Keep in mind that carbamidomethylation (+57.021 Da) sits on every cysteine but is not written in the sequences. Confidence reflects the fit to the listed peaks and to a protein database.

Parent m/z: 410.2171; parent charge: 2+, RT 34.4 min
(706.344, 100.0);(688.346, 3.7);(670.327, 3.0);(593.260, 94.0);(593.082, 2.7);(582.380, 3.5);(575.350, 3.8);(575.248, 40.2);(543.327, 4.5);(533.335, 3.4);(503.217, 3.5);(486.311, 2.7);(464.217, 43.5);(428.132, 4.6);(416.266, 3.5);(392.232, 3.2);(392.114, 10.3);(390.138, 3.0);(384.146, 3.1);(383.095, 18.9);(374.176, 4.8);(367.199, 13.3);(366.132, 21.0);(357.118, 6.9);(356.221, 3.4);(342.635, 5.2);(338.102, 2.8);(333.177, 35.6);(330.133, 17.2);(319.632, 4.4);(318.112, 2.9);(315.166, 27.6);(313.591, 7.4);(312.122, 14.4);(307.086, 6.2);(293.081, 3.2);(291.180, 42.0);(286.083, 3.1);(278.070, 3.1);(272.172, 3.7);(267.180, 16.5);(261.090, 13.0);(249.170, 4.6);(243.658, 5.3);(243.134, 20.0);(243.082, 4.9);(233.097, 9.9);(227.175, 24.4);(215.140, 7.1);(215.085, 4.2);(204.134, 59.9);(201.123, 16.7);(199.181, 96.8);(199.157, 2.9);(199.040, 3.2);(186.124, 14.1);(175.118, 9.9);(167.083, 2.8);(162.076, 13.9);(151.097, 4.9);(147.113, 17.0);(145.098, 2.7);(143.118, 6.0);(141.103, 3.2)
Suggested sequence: ILEMEGK (secure)
Formula: C35H62N8O12S
Precursor mass error: -1.4 ppm
Share of listed intensity explained: 66%
Cleavages seen: 6 of 6
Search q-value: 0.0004
Measured neutral mass: 818.420 Da
Stretches of unproven order: none
Peak assignments:
(706.344, 100.0) y6;(688.346, 3.7) ?;(670.327, 3.0) ?;(593.260, 94.0) y5;(593.082, 2.7) ?;(582.380, 3.5) ?;(575.350, 3.8) ?;(575.248, 40.2) y5-H2O;(543.327, 4.5) ?;(533.335, 3.4) ?;(503.217, 3.5) internal-LEME;(486.311, 2.7) ?;(464.217, 43.5) y4;(428.132, 4.6) ?;(416.266, 3.5) ?;(392.232, 3.2) ?;(392.114, 10.3) ?;(390.138, 3.0) ?;(384.146, 3.1) ?;(383.095, 18.9) ?;(374.176, 4.8) internal-LEM;(367.199, 13.3) ?;(366.132, 21.0) ?;(357.118, 6.9) ?;(356.221, 3.4) b3;(342.635, 5.2) ?;(338.102, 2.8) ?;(333.177, 35.6) y3;(330.133, 17.2) ?;(319.632, 4.4) ?;(318.112, 2.9) internal-MEG;(315.166, 27.6) y3-H2O;(313.591, 7.4) ?;(312.122, 14.4) ?;(307.086, 6.2) ?;(293.081, 3.2) ?;(291.180, 42.0) ?;(286.083, 3.1) ?;(278.070, 3.1) ?;(272.172, 3.7) ?;(267.180, 16.5) ?;(261.090, 13.0) internal-EM;(249.170, 4.6) ?;(243.658, 5.3) ?;(243.134, 20.0) internal-LE;(243.082, 4.9) internal-EM-H2O;(233.097, 9.9) internal-EM-CO;(227.175, 24.4) b2;(215.140, 7.1) internal-LE-CO;(215.085, 4.2) ?;(204.134, 59.9) y2;(201.123, 16.7) ?;(199.181, 96.8) a2;(199.157, 2.9) ?;(199.040, 3.2) ?;(186.124, 14.1) y2-H2O;(175.118, 9.9) ?;(167.083, 2.8) ?;(162.076, 13.9) ?;(151.097, 4.9) ?;(147.113, 17.0) y1;(145.098, 2.7) ?;(143.118, 6.0) ?;(141.103, 3.2) ?

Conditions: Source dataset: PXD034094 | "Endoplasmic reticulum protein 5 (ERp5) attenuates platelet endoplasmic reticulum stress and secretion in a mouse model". Species sampled: Mus musculus. Recorded for this sample: genotype: wild type; material: platelet releasate; treatment: thrombin 0.5 U/ml; time: 5 min; sex: male. The digest was prepared with trypsin. Instrument: Q Exactive HF, HCD.